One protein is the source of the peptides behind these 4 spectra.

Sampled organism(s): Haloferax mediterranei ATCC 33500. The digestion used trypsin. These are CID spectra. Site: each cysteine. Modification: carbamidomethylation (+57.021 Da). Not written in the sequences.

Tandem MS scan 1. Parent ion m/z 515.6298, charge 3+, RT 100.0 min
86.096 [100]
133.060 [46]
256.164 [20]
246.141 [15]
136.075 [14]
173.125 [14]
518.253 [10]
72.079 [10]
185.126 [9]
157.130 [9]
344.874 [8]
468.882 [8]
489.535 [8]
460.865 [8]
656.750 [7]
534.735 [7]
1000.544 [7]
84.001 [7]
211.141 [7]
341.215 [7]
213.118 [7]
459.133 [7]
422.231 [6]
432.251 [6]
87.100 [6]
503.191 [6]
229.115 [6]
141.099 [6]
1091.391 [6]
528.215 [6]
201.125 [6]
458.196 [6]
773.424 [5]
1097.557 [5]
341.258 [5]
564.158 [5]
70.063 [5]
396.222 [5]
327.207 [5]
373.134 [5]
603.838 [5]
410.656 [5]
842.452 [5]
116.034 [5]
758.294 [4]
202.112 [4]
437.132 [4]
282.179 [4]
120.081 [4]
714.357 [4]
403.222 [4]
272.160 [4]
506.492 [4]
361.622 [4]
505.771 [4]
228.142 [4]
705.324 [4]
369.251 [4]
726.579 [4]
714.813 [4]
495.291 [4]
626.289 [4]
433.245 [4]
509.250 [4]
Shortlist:
1. IAAISGPYLNLVSLN 99%
Fragment matches:
86.096: imm. L/I
133.060: y1
256.164: b3
246.141: y2
136.075: imm. Y
72.079: imm. V
185.126: b2
1000.544: b10
341.215: int LNL
432.251: y4
87.100: imm. L/I isotope
229.115: y2-NH3
201.125: int IS
773.424: b8
70.063: imm. P
116.034: y1-NH3
272.160: int AIS
369.251: b4
495.291: b6-H2O

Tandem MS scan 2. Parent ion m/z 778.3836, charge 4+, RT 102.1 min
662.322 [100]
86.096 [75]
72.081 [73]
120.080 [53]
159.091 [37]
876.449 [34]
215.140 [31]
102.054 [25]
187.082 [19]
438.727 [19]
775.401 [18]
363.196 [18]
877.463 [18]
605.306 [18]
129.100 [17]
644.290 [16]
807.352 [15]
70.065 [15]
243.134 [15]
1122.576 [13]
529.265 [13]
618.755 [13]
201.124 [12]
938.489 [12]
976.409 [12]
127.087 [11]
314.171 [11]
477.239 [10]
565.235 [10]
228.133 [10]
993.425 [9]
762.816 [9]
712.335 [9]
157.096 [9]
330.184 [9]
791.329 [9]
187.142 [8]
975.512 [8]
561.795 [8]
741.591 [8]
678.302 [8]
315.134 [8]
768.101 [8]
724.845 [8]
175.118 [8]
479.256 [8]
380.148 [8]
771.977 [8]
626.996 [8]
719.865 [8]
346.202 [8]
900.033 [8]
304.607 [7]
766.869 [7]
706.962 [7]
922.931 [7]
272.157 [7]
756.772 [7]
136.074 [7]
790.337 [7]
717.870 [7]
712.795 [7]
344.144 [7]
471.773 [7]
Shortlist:
1. LEANTDYWGEGPNVDEVVFVTIGQNSTR 90%
Fragment matches:
662.322: y6
86.096: imm. L/I
72.081: imm. V
120.080: imm. F
159.091: imm. W
876.449: y8
215.140: a2
102.054: imm. E
438.727: y8++
775.401: y7
363.196: y3
605.306: y5
644.290: b6
807.352: b7
70.065: imm. P
243.134: b2
1122.576: y10
529.265: b5
201.124: int VT
976.409: b8-NH3
314.171: b3
477.239: y4
993.425: b8
975.512: y9
561.795: y10++
175.118: y1
479.256: y9-H2O++
272.157: int TIG
136.074: imm. Y
790.337: b7-NH3
344.144: int VDE

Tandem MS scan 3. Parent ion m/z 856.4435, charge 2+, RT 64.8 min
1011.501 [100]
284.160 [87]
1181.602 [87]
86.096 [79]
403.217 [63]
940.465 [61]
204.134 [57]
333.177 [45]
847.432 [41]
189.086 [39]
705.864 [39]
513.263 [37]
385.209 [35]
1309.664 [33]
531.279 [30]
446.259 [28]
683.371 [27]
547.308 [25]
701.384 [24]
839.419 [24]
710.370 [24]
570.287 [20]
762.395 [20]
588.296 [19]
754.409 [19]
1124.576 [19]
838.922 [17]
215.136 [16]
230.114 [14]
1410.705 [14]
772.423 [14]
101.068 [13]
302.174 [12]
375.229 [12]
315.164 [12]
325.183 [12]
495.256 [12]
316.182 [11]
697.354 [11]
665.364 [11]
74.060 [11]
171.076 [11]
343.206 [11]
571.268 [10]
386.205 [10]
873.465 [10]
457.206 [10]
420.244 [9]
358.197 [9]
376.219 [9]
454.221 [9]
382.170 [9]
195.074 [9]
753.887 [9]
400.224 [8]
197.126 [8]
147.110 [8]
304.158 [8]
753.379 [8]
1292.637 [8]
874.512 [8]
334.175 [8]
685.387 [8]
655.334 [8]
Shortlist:
1. STLTQGLATEYTLEGK 99%
Fragment matches:
1011.501: y9
284.160: b3-H2O
1181.602: y11
86.096: imm. L/I
403.217: b4
940.465: y8
204.134: y2
333.177: y3
847.432: parent-H2O++
189.086: b2
705.864: y13++
513.263: b5-H2O
385.209: b4-H2O
1309.664: y12
531.279: b5
446.259: y4
683.371: b7-H2O
547.308: y5
701.384: b7
839.419: y7
710.370: y6
570.287: b6-H2O
762.395: y14++
588.296: b6
754.409: b8-H2O
1124.576: y10
230.114: int TQ
1410.705: y13
772.423: b8
302.174: b3
315.164: y3-H2O
697.354: y13-NH3++
74.060: imm. T
171.076: b2-H2O
571.268: b6-NH3
873.465: b9
753.887: y14-NH3++
147.110: y1
1292.637: y12-NH3
655.334: y12++

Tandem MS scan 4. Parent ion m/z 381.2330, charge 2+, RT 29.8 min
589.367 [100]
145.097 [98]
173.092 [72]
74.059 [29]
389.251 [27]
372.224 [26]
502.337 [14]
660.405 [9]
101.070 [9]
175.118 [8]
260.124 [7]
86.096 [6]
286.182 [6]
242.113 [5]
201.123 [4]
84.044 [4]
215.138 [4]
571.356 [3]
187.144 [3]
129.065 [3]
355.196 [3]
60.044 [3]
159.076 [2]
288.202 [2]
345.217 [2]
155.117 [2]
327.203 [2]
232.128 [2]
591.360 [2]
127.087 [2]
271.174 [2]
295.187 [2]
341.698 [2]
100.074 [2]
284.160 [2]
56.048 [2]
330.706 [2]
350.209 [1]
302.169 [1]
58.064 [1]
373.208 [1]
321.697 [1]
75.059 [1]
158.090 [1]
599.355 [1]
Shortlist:
1. TASITLR 99%
Fragment matches:
589.367: y5
145.097: a2
173.092: b2
74.059: a1
389.251: y3
372.224: parent-H2O++
502.337: y4
660.405: y6
175.118: y1
260.124: b3
86.096: imm. L/I
286.182: y5-H2O++
242.113: b3-H2O
201.123: int SI
215.138: int IT
571.356: y5-H2O
187.144: int IT-CO
355.196: b4-H2O
60.044: imm. S
159.076: int AS
288.202: y2
232.128: a3
271.174: y2-NH3
295.187: y5++
284.160: int SIT-H2O
330.706: y6++
302.169: int SIT
373.208: b4
321.697: y6-H2O++
158.090: y1-NH3

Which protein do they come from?
ABC transporter substrate-binding protein (oppA, I3R270).

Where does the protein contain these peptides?
STLTQGLATEYTLEGK (104-119), TASITLR (120-126), LEANTDYWGEGPNVDEVVFVTIGQNSTR (245-272), IAAISGPYLNLVSLN (558-572).

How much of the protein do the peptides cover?
12% (66 of 572 residues).